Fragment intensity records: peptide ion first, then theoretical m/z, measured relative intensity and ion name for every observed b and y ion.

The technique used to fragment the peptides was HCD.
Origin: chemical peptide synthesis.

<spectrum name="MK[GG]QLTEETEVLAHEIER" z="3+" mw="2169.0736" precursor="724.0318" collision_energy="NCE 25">
<mzs>898.955 834.926 778.384 754.384 867.468 683.347 374.186 502.244 652.314 727.860 1204.551 615.328 602.779 966.537 546.288 1020.024 483.772 175.119 342.177 663.338 716.376 1095.579 598.817 377.696 417.246 434.238 548.293 974.461 538.258 998.488 1196.627 1303.620 744.374 812.904 845.419 877.425 1075.509 1555.760</mzs>
<intensities>100 55 50 39 35 34 33 22 15 15 14 13 12 12 11 11 9 8 8 8 8 8 7 5 5 5 5 5 4 4 4 4 3 3 3 3 3 3</intensities>
<label>"y15++" "y14++" "y13++" "y6" "y7" "y5" "b2" "b3" "b10++" "y12++" "b9" "b4" "b9++" "y8" "y4" "y16++" "y8++" "y1" "y5++" "y11++" "b5" "y9" "y10++" "y6++" "y3" "y7++" "y9++" "b7" "b8++" "b16++" "y10" "b10" "b12++" "b13++" "b6" "b14++" "b8" "y13"</label>
</spectrum>

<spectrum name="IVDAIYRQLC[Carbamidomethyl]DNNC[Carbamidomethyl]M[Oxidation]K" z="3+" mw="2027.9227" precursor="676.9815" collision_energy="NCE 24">
<mzs>908.892 213.160 759.318 958.427 851.379 815.860 328.187 399.224 682.265 957.322 512.308 797.292 147.113 480.269 868.398</mzs>
<intensities>100 22 19 16 14 12 7 6 3 3 2 2 1 1 1</intensities>
<label>"y14++" "b2" "y11++" "y15++" "y13++" "y12++" "b3" "b4" "y5" "y7" "b5" "y6" "y1" "b8++" "b14++"</label>
</spectrum>

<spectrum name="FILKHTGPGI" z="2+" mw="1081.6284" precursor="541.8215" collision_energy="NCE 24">
<mzs>822.483 261.160 411.745 709.399 286.176 468.287 476.274 797.467 581.304 343.198 740.445 444.245 374.244 447.763 639.398 935.567 132.102 502.339 399.237 951.541</mzs>
<intensities>100 50 45 31 28 22 18 17 15 13 12 11 9 6 6 3 2 2 1 1</intensities>
<label>"y8" "b2" "y8++" "y7" "y3" "y9++" "b9++" "b7" "y6" "y4" "b6" "y5" "b3" "b8++" "b5" "y9" "y1" "b4" "b7++" "b9"</label>
</spectrum>